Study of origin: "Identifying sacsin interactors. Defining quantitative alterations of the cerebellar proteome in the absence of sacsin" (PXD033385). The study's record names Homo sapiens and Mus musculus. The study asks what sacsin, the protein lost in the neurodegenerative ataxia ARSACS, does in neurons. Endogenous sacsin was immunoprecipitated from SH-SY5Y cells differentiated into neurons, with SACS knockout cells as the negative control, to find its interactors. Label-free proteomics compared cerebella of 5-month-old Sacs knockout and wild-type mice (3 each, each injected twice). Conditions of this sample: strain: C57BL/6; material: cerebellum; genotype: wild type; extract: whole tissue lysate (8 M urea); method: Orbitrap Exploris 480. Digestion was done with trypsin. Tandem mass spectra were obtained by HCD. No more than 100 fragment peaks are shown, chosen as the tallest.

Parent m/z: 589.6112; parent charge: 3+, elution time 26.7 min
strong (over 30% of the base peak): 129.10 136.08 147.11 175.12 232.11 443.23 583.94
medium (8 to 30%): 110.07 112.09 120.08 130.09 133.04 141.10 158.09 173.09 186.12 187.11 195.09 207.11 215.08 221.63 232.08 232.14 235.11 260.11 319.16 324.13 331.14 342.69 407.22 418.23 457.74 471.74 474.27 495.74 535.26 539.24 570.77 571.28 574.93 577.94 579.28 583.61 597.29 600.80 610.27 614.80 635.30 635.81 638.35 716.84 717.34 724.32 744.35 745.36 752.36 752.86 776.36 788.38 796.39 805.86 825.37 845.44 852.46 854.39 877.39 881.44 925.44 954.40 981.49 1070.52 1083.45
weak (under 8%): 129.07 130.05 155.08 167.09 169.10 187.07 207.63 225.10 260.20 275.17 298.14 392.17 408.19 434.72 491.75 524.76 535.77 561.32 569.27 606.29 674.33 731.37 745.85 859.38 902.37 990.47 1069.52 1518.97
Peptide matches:
1) RRELEEETNAFNCR 99%
Modified residues: none
Theoretical neutral mass: 1765.8166 Da
Mass error: -2.7 ppm
Intensity explained: 26%
Bonds covered: 11 of 13
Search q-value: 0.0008
From protein: Septin-8 (Septin8, Q8CHH9)
Residues: 388-401
Measured neutral mass: 1765.812 Da
Ions assigned: 175.12 = y1; 392.17 = y3; 539.24 = y4; 610.27 = y5; 724.32 = y6; 825.37 = y7; 954.40 = y8; 1083.45 = y9; 805.86 = y13^2+; 221.63 = b3^2+; 342.69 = b5^2+; 407.22 = b6^2+; 471.74 = b7^2+; 579.28 = b9^2+; 614.80 = b10^2+; 745.36 = b12^2+; 158.09 = y1-17; 796.39 = b6-17; 925.44 = b7-17; 570.77 = b9-17^2+; 606.29 = b10-17^2+; 583.61 = precursor-18^3+; 583.94 = precursor-17^3+; 112.09 = imm. R-17; 120.08 = imm. F